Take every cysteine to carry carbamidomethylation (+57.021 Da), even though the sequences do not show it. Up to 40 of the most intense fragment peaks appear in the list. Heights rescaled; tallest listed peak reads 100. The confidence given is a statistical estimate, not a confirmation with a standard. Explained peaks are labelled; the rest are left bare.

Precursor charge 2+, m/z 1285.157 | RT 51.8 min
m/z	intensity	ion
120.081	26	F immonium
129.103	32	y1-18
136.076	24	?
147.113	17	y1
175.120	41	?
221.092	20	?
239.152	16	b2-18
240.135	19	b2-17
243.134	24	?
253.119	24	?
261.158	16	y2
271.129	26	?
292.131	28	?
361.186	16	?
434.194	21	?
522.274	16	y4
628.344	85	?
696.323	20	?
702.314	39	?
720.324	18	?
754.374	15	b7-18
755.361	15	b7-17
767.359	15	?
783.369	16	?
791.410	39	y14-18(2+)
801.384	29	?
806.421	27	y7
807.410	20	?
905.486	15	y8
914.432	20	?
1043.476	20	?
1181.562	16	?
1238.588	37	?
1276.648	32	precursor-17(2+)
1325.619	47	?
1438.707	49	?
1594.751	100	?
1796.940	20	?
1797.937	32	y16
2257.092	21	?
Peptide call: QKVEGTEPTTAFN[+0.9840]LFVGNLNFNK [0.60]; else QKVEGTEPTTAFNLFVGNLNFNK selected as M+1 [0.10]; else another sequence or form [0.30]
Either deamidation, or the instrument picked a heavier isotope.
Observed mass: 2568.299 Da

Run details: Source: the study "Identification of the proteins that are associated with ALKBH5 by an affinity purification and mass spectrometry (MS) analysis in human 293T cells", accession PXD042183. The analysed material came from Homo sapiens. Sample details: strain: HEK293T; material: nuclear extract; genotype: overexpression of HA-tagged ALKBH5; treatment: anti-HA affinity purification (bait HA-ALKBH5); medium: DMEM with 10% fetal bovine serum; extract: anti-HA immunoprecipitate, in-gel. The protease here was trypsin. These are HCD spectra acquired on Q Exactive.